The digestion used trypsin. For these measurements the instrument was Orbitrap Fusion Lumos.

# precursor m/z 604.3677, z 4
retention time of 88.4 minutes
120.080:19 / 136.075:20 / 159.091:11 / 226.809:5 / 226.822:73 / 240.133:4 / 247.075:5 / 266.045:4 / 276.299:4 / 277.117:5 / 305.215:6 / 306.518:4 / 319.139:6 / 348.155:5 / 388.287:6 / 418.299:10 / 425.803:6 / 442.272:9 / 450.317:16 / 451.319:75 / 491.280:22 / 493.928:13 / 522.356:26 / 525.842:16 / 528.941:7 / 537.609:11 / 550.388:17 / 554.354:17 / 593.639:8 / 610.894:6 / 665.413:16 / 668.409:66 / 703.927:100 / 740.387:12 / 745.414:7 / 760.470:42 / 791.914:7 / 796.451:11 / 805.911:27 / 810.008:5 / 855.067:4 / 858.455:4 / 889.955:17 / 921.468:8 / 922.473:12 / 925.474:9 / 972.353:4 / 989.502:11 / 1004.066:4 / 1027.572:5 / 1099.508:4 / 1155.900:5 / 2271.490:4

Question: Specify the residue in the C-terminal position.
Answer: That is lysine (K).

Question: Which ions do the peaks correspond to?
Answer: 451.32 y1 +K(+304.21), 550.39 y2 +V, 665.41 y3 +D, 796.45 y4 +M, 425.80 b2(2+) +(+304.21)-K(+304.21)L, 525.84 b4(2+) +AE, 554.35 b5(2+) +G, 610.89 b6(2+) +L, 668.41 b7(2+) +D, 703.93 b8(2+) +A, 760.47 b9(2+) +L, 810.01 b10(2+) +V, 247.08 MD internal, 305.22 tag ion

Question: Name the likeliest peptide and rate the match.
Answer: (+304.21)-K(+304.21)LAEGLDALVMDVK(+304.21) 0.99

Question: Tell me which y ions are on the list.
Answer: y1, y2, y3 and y4.